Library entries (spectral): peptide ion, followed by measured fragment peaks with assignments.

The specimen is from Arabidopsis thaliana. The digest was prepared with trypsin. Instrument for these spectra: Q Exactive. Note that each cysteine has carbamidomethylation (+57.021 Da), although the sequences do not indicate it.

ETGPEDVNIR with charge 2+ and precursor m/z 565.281
120.082; 10
127.087; 29 internal-GP-28
129.103; 22
130.087; 15
136.077; 8
140.071; 24
141.066; 3 internal-TG-18
147.114; 20
155.082; 35 internal-GP
157.135; 3
158.082; 7
159.077; 16 internal-TG
167.083; 2
175.120; 34 y1
185.093; 21
187.073; 7
187.145; 3
195.077; 24
199.109; 10 internal-PE-28
203.104; 15 a2
213.089; 15 b2-18
224.104; 2
227.104; 25 internal-PE
231.099; 9 b2
235.120; 11
256.130; 3 internal-TGP
260.199; 7
284.125; 16 internal-GPE
288.204; 12 y2
323.160; 3
339.168; 4
342.132; 15 internal-PED
379.700; 3
381.142; 3
385.220; 7 y3-17
399.153; 11 internal-GPED
402.247; 37 y3
412.718; 26 y7-18^2
421.724; 65 y7^2
441.229; 4 y8-18^2
450.236; 9 y8^2
460.208; 3
462.207; 3
496.203; 3 b5-18
501.318; 59 y4
515.206; 4
547.289; 4
606.312; 6
611.231; 3 b6-18
616.345; 100 y5
627.255; 4
727.374; 33 y6-18
732.319; 3
735.352; 7
745.388; 61 y6
747.383; 3
755.373; 3
842.442; 33 y7
851.371; 9
869.378; 6
882.440; 2 y8-17
899.464; 64 y8
949.484; 3
991.510; 7
Posterior probability: 0.99

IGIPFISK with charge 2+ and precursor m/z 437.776
120.082; 25 imm F
129.103; 6 y1-18
147.114; 6 y1
171.114; 20 b2
175.120; 5
216.135; 3 y2-18
217.135; 26 internal-PF-28
234.146; 21 y2
245.130; 64 internal-PF
245.827; 3
263.103; 4
296.181; 11 y5^2
347.231; 32 y3
352.240; 3
358.215; 22 internal-IPF
401.291; 4
415.236; 5 internal-GIPF
427.237; 4
445.249; 12 internal-PFIS
494.299; 7 y4
514.376; 7
528.326; 5 b5
573.341; 4 y5-18
591.352; 100 y5
591.451; 6
613.446; 17
761.458; 23 y7
Posterior probability: 0.99

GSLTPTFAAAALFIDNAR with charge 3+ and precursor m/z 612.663
120.082; 57 imm F
171.113; 5 internal-TP-28
175.121; 7 y1
199.109; 7 internal-TP
215.140; 6 internal-LT
233.167; 21
240.135; 28 b3-18
258.144; 8 b3
328.168; 8
341.186; 6 b4-18
359.194; 22 b4
360.200; 41 y3
361.199; 7
417.215; 9 internal-PTFA
475.228; 61 y4
559.293; 8 internal-PTFAAA
588.311; 60 y5
630.331; 9
735.382; 100 y6
828.434; 8 b9-18
848.460; 37 y7
849.474; 17
919.513; 24 y8
990.534; 20 y9
1061.581; 22 y10
1132.607; 10 y11
1279.674; 6 y12
1280.695; 6
Posterior probability: 0.99